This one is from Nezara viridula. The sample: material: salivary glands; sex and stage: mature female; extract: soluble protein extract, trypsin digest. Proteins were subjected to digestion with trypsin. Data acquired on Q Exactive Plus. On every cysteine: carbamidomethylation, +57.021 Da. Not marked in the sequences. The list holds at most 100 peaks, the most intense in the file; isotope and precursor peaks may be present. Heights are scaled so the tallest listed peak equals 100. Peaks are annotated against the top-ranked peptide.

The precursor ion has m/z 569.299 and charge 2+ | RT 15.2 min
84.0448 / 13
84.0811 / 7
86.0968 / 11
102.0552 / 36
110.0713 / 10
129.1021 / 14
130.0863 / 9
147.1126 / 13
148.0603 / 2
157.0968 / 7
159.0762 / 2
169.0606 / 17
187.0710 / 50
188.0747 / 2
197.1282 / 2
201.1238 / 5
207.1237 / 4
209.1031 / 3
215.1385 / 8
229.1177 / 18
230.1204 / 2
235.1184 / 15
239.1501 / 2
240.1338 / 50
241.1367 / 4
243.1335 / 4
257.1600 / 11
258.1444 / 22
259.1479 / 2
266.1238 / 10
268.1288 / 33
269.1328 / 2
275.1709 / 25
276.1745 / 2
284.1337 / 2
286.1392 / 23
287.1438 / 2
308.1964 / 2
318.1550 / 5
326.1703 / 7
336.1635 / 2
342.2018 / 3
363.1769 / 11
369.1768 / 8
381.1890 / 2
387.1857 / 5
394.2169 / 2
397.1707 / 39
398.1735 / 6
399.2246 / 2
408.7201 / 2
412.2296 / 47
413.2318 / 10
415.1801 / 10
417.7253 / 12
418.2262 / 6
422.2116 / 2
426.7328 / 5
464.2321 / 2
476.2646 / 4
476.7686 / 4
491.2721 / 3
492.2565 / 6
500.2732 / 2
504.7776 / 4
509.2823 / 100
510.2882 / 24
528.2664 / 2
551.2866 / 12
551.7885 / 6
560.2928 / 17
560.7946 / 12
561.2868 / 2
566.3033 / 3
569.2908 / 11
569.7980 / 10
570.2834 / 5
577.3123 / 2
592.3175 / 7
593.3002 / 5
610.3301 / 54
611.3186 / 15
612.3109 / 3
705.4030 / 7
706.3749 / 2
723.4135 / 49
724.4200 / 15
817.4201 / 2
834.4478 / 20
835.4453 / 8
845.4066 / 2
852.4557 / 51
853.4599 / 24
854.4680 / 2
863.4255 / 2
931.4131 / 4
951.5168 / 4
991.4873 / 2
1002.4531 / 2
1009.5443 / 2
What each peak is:
y1	147.1126
y2	275.1709
y3	412.2296
y4	509.2823
y5	610.3301
y6	723.4135
y7	852.4557
y7++	426.7328
y8	951.5168
y8++	476.2646
y9++	504.7776
b2	187.0710
b3	286.1392
b4	415.1801
b5	528.2664
b8	863.4255
b9	991.4873
y1-H2O	129.1021
y1-NH3	130.0863
y2-H2O	257.1600
y3-H2O	394.2169
y4-H2O	491.2721
y4-NH3	492.2565
y5-H2O	592.3175
y5-NH3	593.3002
y6-H2O	705.4030
y7-H2O	834.4478
y7-H2O++	417.7253
b2-H2O	169.0606
b3-H2O	268.1288
b4-H2O	397.1707
b8-H2O	845.4066
a1	102.0552
a2	159.0762
a3	258.1444
a4	387.1857
a5	500.2732
parent-H2O++	560.2928
internal GV	157.0968
internal LT-H2O	197.1282
internal VE-CO	201.1238
internal PH-CO	207.1237
internal LT	215.1385
internal VE	229.1177
internal PH	235.1184
internal EL	243.1335
internal HQ	266.1238
internal TPH-H2O	318.1550
internal TPH	336.1635
internal VEL	342.2018
internal PHQ	363.1769
internal GVEL	399.2246
imm. E-H2O	84.0448
imm. K-NH3	84.0811
imm. L/I	86.0968
imm. H	110.0713
b2 isotope	188.0747
internal VE isotope	230.1204
a3 isotope	259.1479
b3-H2O isotope	269.1328
y2 isotope	276.1745
b3 isotope	287.1438
b4-H2O isotope	398.1735
y3 isotope	413.2318
y7-H2O++ isotope	418.2262
y8++ isotope	476.7686
y4 isotope	510.2882
parent-H2O++ isotope	560.7946
y6 isotope	724.4200
y7-H2O isotope	835.4453
y7 isotope	853.4599
y7 2nd isotope	854.4680
Plausible peptides:
  EGVELTPHQK - 0.99
Formula: C49H80N14O17
Matched intensity: 85%
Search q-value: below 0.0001
Taxon: Nezara viridula
Order not fixed by the main ion series: none